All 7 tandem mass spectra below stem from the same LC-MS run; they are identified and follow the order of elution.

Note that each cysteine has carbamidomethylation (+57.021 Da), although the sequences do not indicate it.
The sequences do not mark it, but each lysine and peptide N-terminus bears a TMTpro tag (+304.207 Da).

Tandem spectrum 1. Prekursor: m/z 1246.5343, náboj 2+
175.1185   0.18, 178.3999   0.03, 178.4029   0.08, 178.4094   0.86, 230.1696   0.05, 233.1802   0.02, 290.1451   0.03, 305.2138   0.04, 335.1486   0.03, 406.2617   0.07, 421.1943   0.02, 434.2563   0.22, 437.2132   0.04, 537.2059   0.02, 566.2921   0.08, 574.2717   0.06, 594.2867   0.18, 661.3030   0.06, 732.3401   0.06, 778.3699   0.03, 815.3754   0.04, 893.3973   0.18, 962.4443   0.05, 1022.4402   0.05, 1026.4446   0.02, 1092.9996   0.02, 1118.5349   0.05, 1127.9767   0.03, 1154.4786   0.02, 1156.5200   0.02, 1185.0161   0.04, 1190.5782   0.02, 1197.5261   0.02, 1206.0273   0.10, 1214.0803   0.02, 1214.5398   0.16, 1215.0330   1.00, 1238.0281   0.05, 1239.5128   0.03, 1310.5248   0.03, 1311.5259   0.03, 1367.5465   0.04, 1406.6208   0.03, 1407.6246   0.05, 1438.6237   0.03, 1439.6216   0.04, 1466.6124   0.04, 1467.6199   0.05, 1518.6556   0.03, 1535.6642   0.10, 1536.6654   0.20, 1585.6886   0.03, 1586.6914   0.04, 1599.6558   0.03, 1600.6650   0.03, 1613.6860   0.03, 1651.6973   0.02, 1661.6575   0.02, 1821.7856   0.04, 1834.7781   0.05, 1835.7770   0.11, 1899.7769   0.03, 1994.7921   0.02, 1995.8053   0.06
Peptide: ECPSDECGAGVFM[+15.9949]ASHFDR (prob. 99%)
Fragment assignments:
175.1185,y1+
290.1451,y2+
305.2138,intact tag
406.2617,a1+
434.2563,b1+
437.2132,y3+
566.2921,a2+
574.2717,y4+
594.2867,b2+
661.3030,y5+
732.3401,y6+
778.3699,b4+
815.3754,y7-CH4SO+
893.3973,b5+
962.4443,y8-CH4SO+
1022.4402,b6+
1026.4446,y8+
1118.5349,y10-CH4SO+
1238.0281,precursor-NH3++
1310.5248,b9+
1311.5259,b9+ isotope
1367.5465,b10+
1406.6208,y13-CH4SO+
1438.6237,a11+
1439.6216,a11+ isotope
1466.6124,b11+
1467.6199,b11+ isotope
1535.6642,y14-CH4SO+
1585.6886,a12+
1586.6914,a12+ isotope
1599.6558,y14+
1600.6650,y14+ isotope
1613.6860,b12+
1834.7781,y17-CH4SO+

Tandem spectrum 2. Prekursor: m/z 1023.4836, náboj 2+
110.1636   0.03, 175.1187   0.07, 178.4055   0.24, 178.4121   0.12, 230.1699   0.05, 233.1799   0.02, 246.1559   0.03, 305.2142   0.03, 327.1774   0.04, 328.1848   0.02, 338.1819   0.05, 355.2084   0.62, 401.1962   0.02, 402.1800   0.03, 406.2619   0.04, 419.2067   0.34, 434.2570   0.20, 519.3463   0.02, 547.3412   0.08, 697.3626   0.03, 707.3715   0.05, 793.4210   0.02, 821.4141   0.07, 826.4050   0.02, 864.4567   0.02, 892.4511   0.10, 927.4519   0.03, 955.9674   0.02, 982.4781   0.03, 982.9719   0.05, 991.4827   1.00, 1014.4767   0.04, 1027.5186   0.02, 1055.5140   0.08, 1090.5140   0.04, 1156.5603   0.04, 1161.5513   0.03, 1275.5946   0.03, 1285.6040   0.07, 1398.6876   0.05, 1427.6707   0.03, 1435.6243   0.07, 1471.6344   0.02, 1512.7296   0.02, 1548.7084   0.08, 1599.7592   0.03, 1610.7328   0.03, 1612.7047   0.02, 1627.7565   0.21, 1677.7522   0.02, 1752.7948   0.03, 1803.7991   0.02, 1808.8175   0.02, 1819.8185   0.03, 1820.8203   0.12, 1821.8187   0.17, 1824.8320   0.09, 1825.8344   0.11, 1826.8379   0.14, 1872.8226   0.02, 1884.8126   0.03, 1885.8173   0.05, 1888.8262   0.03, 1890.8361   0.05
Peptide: EICNAYTELNDPM[+15.9949]R (prob. 99%)
Fragment assignments:
175.1187,y1+
305.2142,intact tag
355.2084,y3-CH4SO+
401.1962,y3-H2O+
402.1800,y3-NH3+
406.2619,a1+
419.2067,y3+
434.2570,b1+
519.3463,a2+
547.3412,b2+
697.3626,y6-CH4SO+
707.3715,b3+
793.4210,a4+
821.4141,b4+
826.4050,y7-CH4SO+
864.4567,a5+
892.4511,b5+
927.4519,y8-CH4SO+
991.4827,precursor-CH4SO++
1014.4767,precursor-H2O++
1027.5186,a6+
1055.5140,b6+
1090.5140,y9-CH4SO+
1156.5603,b7+
1161.5513,y10-CH4SO+
1275.5946,y11-CH4SO+
1285.6040,b8+
1398.6876,b9+
1435.6243,y12-CH4SO+
1512.7296,b10+
1548.7084,y13-CH4SO+
1599.7592,a11+
1610.7328,b11-NH3+
1612.7047,y13+
1627.7565,b11+

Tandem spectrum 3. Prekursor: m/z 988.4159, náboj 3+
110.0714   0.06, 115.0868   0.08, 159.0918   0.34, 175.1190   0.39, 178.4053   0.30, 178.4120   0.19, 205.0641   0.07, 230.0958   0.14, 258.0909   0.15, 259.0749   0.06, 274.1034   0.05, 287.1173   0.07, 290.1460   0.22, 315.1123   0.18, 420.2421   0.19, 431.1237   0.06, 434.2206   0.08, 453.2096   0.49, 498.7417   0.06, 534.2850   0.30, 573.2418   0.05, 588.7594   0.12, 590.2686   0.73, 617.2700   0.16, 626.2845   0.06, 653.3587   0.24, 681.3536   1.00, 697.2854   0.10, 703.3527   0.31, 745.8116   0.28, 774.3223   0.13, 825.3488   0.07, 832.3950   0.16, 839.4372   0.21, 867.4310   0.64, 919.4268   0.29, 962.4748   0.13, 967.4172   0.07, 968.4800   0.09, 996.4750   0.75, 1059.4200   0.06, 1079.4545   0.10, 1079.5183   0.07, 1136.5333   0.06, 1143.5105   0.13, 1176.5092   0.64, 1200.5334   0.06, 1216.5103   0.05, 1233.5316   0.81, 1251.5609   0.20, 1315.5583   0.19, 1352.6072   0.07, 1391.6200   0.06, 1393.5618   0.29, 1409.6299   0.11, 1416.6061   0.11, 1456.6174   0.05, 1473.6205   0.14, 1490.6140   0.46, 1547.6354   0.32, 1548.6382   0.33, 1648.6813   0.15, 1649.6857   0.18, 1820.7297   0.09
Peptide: DNFWEM[+15.9949]GDTGPCGPCSEIHYDR (prob. 99%)
Fragment assignments:
110.0714,H immonium
159.0918,W immonium
175.1190,y1+
205.0641,internal-M[+15.9949]G
230.0958,internal-PC-CO
258.0909,internal-PC
274.1034,internal-GDT
290.1460,y2+
315.1123,internal-GPC
420.2421,b1+
453.2096,y3+
534.2850,b2+
573.2418,y4-NH3+
588.7594,y9++
590.2686,y4+
617.2700,y10++
653.3587,a3+
681.3536,b3+
697.2854,y11++
703.3527,y5+
745.8116,y12++
774.3223,y13++
832.3950,y6+
839.4372,a4+
867.4310,b4+
919.4268,y7+
968.4800,a5+
996.4750,b5+
1079.4545,y8+
1079.5183,b6-CH4SO+
1136.5333,b7-CH4SO+
1143.5105,b6+
1176.5092,y9+
1200.5334,b7+
1216.5103,y10-NH3+
1233.5316,y10+
1251.5609,b8-CH4SO+
1315.5583,b8+
1352.6072,b9-CH4SO+
1393.5618,y11+
1409.6299,b10-CH4SO+
1416.6061,b9+
1473.6205,b10+
1490.6140,y12+
1547.6354,y13+
1548.6382,y13+ isotope
1648.6813,y14+
1649.6857,y14+ isotope
1820.7297,y16+

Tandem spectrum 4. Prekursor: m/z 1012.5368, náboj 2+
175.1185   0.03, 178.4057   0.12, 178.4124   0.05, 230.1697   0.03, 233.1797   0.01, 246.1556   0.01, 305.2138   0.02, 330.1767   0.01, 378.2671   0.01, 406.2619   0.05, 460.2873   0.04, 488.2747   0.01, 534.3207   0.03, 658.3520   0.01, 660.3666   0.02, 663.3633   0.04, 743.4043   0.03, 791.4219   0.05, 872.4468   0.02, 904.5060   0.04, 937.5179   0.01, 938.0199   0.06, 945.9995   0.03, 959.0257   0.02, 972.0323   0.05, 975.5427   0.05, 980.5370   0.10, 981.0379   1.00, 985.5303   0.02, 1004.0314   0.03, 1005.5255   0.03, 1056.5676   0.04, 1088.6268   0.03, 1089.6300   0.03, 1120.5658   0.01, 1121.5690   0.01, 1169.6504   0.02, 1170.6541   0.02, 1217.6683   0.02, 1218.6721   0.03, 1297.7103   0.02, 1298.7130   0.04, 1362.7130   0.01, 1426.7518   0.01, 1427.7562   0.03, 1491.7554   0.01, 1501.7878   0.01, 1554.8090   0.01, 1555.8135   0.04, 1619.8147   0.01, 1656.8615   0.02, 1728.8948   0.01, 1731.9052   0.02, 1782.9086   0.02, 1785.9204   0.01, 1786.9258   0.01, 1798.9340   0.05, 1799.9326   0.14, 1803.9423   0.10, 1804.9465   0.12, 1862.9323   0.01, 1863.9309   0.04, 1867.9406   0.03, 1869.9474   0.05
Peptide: TQEQLALEM[+15.9949]AELTAR (prob. 99%)
Fragment assignments:
175.1185,y1+
246.1556,y2+
305.2138,intact tag
330.1767,y3-NH3+
378.2671,a1+
406.2619,b1+
460.2873,y4+
534.3207,b2+
660.3666,y6+
663.3633,b3+
743.4043,y7-CH4SO+
791.4219,b4+
872.4468,y8-CH4SO+
904.5060,b5+
975.5427,b6+
980.5370,precursor-CH4SO++
985.5303,y9-CH4SO+
1004.0314,precursor-NH3++
1056.5676,y10-CH4SO+
1088.6268,b7+
1089.6300,b7+ isotope
1120.5658,y10+
1121.5690,y10+ isotope
1169.6504,y11-CH4SO+
1170.6541,y11-CH4SO+ isotope
1217.6683,b8+
1218.6721,b8+ isotope
1297.7103,y12-CH4SO+
1426.7518,y13-CH4SO+
1554.8090,y14-CH4SO+

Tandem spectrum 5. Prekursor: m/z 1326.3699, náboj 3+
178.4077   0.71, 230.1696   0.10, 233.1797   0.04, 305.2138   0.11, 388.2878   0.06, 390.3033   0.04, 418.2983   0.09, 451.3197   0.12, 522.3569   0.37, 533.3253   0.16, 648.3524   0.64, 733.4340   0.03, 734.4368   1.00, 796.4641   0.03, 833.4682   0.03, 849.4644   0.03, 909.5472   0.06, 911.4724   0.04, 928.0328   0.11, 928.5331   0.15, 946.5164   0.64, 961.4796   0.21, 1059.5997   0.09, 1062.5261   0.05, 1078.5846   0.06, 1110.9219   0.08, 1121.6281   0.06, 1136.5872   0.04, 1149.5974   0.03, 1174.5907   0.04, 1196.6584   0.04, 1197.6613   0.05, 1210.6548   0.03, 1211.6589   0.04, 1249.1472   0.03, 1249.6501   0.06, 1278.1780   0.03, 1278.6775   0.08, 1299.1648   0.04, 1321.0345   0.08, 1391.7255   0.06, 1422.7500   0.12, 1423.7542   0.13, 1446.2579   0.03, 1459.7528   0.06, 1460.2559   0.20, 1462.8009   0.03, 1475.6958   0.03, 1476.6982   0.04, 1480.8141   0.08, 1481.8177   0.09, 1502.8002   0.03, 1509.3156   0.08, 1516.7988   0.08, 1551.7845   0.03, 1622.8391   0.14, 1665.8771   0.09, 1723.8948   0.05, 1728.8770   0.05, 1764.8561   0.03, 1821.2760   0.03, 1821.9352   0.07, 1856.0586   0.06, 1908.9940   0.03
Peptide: IDDPTDSKPEDWDKPEHIPDPDAK (prob. 99%)
Fragment assignments:
305.2138,intact tag
390.3033,a1+
418.2983,b1+
451.3197,y1+
522.3569,y2+
533.3253,b2+
648.3524,b3+
734.4368,y4+
796.4641,internal-KPEH
833.4682,internal-PTDSK
849.4644,y5+
911.4724,b11++
928.0328,y11++
928.5331,y11++ isotope
946.5164,y6+
961.4796,b6+
1059.5997,y7+
1078.5846,y13++
1196.6584,y8+
1197.6613,y8+ isotope
1249.1472,y16++
1249.6501,y16++ isotope
1278.1780,b14++
1278.6775,b14++ isotope
1422.7500,y10+
1423.7542,y10+ isotope
1459.7528,b17++
1460.2559,b17++ isotope
1462.8009,b8-H2O+
1480.8141,b8+
1481.8177,b8+ isotope
1821.9352,b11+

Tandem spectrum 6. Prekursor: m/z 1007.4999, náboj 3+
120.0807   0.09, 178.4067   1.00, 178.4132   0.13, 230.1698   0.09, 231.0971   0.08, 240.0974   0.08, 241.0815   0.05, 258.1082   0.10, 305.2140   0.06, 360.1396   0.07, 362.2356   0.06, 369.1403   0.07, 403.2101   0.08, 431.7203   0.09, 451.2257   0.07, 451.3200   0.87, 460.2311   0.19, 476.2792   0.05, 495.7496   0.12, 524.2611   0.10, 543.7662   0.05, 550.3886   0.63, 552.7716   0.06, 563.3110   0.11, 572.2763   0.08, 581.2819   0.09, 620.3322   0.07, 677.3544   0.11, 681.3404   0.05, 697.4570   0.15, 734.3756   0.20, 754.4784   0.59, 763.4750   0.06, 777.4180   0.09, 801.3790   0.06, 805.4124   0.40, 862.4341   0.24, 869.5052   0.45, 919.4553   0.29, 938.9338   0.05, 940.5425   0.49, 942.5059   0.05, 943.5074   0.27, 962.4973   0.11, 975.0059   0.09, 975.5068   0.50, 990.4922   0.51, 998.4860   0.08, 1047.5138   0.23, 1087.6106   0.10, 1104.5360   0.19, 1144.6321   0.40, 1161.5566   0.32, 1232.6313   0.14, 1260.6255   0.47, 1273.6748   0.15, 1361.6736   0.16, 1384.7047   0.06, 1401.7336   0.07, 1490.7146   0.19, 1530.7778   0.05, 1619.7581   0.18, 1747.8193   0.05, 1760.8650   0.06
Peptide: GGGSGGGAGGAGGGVTEEQEGFADGFVK (prob. 99%)
Fragment assignments:
120.0807,F immonium
231.0971,internal-TE
240.0974,internal-EQ-H2O
258.1082,internal-EQ
305.2140,intact tag
360.1396,internal-TEE
362.2356,b1+
451.3200,y1+
476.2792,b3+
550.3886,y2+
563.3110,b4+
620.3322,b5+
677.3544,b6+
697.4570,y3+
734.3756,b7+
754.4784,y4+
777.4180,a8+
805.4124,b8+
862.4341,b9+
869.5052,y5+
919.4553,b10+
940.5425,y6+
962.4973,a11+
990.4922,b11+
1047.5138,b12+
1087.6106,y7+
1104.5360,b13+
1144.6321,y8+
1161.5566,b14+
1232.6313,a15+
1260.6255,b15+
1273.6748,y9+
1361.6736,b16+
1384.7047,y10-NH3+
1401.7336,y10+
1490.7146,b17+
1530.7778,y11+
1619.7581,b18+
1747.8193,b19+
1760.8650,y13+

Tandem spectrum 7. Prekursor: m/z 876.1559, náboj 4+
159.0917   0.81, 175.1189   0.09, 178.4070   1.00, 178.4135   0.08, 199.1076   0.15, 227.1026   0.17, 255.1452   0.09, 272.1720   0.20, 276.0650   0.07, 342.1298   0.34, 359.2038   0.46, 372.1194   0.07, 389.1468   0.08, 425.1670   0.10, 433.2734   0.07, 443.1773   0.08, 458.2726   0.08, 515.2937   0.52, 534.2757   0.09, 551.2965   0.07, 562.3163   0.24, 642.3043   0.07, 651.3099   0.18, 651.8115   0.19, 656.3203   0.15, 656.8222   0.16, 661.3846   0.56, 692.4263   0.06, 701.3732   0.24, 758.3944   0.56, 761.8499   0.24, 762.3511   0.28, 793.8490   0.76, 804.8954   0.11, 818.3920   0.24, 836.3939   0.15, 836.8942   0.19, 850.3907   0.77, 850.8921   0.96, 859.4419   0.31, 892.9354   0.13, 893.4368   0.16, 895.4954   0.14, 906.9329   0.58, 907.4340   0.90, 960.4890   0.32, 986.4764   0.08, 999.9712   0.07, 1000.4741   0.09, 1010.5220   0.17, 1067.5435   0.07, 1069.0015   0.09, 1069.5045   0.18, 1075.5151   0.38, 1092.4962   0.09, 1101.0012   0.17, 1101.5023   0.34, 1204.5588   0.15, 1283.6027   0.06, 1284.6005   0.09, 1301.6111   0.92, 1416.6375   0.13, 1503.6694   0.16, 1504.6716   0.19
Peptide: QEVPHDGPM[+15.9949]CDLLWSDPEDTTGWGVSPR (prob. 99%)
Fragment assignments:
159.0917,W immonium
175.1189,y1+
199.1076,internal-PE-CO
227.1026,internal-PE
255.1452,y2-NH3+
272.1720,y2+
276.0650,internal-CD
342.1298,internal-DPE
359.2038,y3+
389.1468,internal-CDL
433.2734,b1+
443.1773,internal-PEDT
458.2726,y4+
515.2937,y5+
534.2757,b7++
562.3163,b2+
642.3043,y12-H2O++
651.3099,y12++
651.8115,y12++ isotope
656.3203,b9++
656.8222,b9++ isotope
661.3846,b3+
701.3732,y6+
758.3944,y7+
793.8490,b11++
850.3907,b12++
850.8921,b12++ isotope
859.4419,y8+
895.4954,b5+
906.9329,b13++
907.4340,b13++ isotope
960.4890,y9+
999.9712,b14++
1000.4741,b14++ isotope
1010.5220,b6+
1067.5435,b7+
1075.5151,y10+
1092.4962,b16-NH3++
1101.0012,b16++
1101.5023,b16++ isotope
1204.5588,y11+
1283.6027,y12-H2O+
1284.6005,y12-H2O+ isotope
1301.6111,y12+
1416.6375,y13+
1503.6694,y14+
1504.6716,y14+ isotope

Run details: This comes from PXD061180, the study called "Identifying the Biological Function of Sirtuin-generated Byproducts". Biological source: Homo sapiens. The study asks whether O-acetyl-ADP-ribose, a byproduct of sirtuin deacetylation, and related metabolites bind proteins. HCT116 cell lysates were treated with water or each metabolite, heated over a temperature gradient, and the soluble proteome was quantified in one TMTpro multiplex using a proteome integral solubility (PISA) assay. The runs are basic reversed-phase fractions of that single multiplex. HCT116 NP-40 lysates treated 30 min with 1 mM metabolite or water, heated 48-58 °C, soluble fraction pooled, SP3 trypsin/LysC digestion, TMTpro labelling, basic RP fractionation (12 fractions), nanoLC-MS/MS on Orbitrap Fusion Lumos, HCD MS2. Recorded for this sample: strain: HCT116; material: cell lysate; extract: soluble fraction after 48-58 °C heat gradient; multiplexed treatments: water control, O-acetyl-ADP-ribose, ADP-ribose, nicotinamide, NAD, AMP (1 mM each). Digestion protease: trypsin. Which instrument and fragmentation? Orbitrap Fusion Lumos and HCD.